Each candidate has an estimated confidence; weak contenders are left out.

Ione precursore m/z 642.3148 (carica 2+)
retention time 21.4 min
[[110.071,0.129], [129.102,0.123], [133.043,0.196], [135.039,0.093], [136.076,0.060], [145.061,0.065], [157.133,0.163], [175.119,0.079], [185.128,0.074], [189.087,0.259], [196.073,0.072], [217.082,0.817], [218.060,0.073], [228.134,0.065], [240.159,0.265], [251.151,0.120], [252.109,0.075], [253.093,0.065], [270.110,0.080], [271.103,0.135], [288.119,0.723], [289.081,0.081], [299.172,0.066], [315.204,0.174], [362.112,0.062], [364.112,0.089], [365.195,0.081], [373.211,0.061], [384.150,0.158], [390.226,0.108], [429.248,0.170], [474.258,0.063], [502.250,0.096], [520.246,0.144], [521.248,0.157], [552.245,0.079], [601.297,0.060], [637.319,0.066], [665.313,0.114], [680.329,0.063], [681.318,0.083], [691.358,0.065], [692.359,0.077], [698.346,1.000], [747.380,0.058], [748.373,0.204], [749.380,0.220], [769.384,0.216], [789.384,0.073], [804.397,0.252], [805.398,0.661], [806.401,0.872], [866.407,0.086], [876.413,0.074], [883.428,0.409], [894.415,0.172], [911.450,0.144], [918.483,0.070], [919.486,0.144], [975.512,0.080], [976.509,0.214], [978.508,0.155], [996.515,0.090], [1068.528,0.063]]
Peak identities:
ion	m/z
y1-18	129.10
int(AI-28)	157.13
int(AI)	185.13
a2	189.09
b2	217.08
int(IN)	228.13
b3-18	270.11
b3	288.12
int(AIN)	299.17
y3	315.20
int(PGDN)	384.15
y4	429.25
int(PGDNPA)	552.25
y6	601.30
y7-18	680.33
y7-17	681.32
y7	698.35
y8	769.38
y9-17	866.41
y9	883.43
y10-18	978.51
y10	996.52
Peptide call: SEAINAPGDNPAK
Certainty: 0.99
Modifications: none
Intensity explained: 46%
Protein match: Complement C1r subcomponent-like protein (C1RL, Q9NZP8)
Location: 178-190
Measured neutral mass: 1282.615 Da
Cleavage: one end was not made by the enzyme

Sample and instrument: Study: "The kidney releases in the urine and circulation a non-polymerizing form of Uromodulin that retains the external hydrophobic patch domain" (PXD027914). Species sampled: Homo sapiens. Sample conditions: material: urine; method: Orbitrap Exploris 480, FAIMS 3 compensation voltages, 180 min gradient. The peptides result from digestion with trypsin. Peptide fragmentation: HCD.